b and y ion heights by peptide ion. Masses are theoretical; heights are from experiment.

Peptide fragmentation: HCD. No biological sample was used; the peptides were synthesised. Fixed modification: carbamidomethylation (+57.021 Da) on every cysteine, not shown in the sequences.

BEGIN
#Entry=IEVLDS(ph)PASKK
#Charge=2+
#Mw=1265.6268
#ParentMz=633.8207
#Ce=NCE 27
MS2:
147.1128[11%] y1;243.1339[100%] b2;275.2078[6%] y2;342.2024[39%] b3;362.2398[7%] y3;463.2231[6%] y8²⁺;512.7574[40%] y9²⁺;530.3297[29%] y5;570.3134[6%] b5;577.2787[17%] y10²⁺
697.3280[15%] y6;812.3550[27%] y7;925.4390[41%] y8;1024.5074[48%] y9;1153.5500[6%] y10
END

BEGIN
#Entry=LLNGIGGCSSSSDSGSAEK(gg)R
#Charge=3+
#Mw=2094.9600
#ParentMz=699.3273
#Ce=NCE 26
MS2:
175.1190[8%] y1;227.1754[23%] b2;341.2183[5%] b3;381.1987[5%] y6²⁺;398.2398[11%] b4;417.2568[7%] y2;424.7147[6%] y7²⁺;511.3239[4%] b5;546.2994[10%] y3;569.2602[6%] y10²⁺
612.7762[5%] y11²⁺;617.3365[12%] y4;656.2922[8%] y12²⁺;704.3686[15%] y5;736.3076[8%] y13²⁺;761.3900[22%] y6;764.8182[20%] y14²⁺;793.3290[100%] y15²⁺;848.4221[21%] y7;849.8710[16%] y16²⁺
878.3818[31%] y17²⁺;935.4032[54%] y18²⁺;961.4315[4%] b19²⁺;963.4490[13%] y8;991.9453[8%] y19²⁺;1050.4811[11%] y9;1137.5131[10%] y10;1224.5450[8%] y11;1585.6508[3%] y15
END

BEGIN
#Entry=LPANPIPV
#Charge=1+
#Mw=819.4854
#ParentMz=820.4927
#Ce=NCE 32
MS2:
211.1441[18%] b2;215.1390[63%] y2;282.1812[8%] b3;328.2231[3%] y3;396.2242[83%] b4;425.2758[6%] y4;493.2769[92%] b5;606.3610[100%] b6;707.4086[4%] y7
END

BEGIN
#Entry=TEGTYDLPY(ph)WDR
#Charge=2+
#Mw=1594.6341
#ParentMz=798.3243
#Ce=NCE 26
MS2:
175.1190[9%] y1;231.0975[21%] b2;288.1190[9%] b3;290.1459[1%] y2;389.1667[10%] b4;465.1995[1%] y6²⁺;476.2252[3%] y3;552.2300[2%] b5;604.2446[4%] y8²⁺;654.7684[1%] y9²⁺
667.2570[9%] b6;719.2549[3%] y4;780.3410[13%] b7;816.3076[100%] y5;929.3917[35%] y6;1044.4186[34%] y7;1207.4819[28%] y8;1308.5297[7%] y9;1365.5511[20%] y10
END

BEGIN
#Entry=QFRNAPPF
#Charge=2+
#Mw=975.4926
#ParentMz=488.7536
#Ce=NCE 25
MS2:
166.0863[9%] y1;263.1390[35%] y2;309.1613[19%] b5²⁺;357.6877[67%] b6²⁺;360.1918[89%] y3;406.2141[24%] b7²⁺;432.2354[2%] b3;546.2783[5%] b4;617.3154[100%] b5;701.3729[7%] y6
714.3682[15%] b6;848.4413[3%] y7
END

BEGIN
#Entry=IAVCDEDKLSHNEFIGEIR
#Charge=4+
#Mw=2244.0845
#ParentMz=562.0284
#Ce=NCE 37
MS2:
175.1190[34%] y1;185.1284[60%] b2;284.1969[3%] b3;288.2030[100%] y2;294.1792[1%] y5²⁺;417.2456[6%] y3;474.2671[93%] y4;557.7856[16%] y9²⁺;587.3511[63%] y5;601.3016[18%] y10²⁺
654.6389[16%] y16³⁺;657.8437[7%] y11²⁺;687.6617[4%] y17³⁺;688.2971[10%] b6;691.8221[1%] b12²⁺;711.3408[3%] y18³⁺;721.8912[22%] y12²⁺;734.4196[67%] y6;756.3434[3%] b13²⁺;779.4046[15%] y13²⁺
843.9259[13%] y14²⁺;863.4622[37%] y7;901.4394[29%] y15²⁺;931.4189[2%] b8;977.5051[48%] y8;981.4547[34%] y16²⁺;1114.5640[19%] y9;1201.5961[37%] y10;1314.6801[15%] y11;1442.7750[1%] y12
END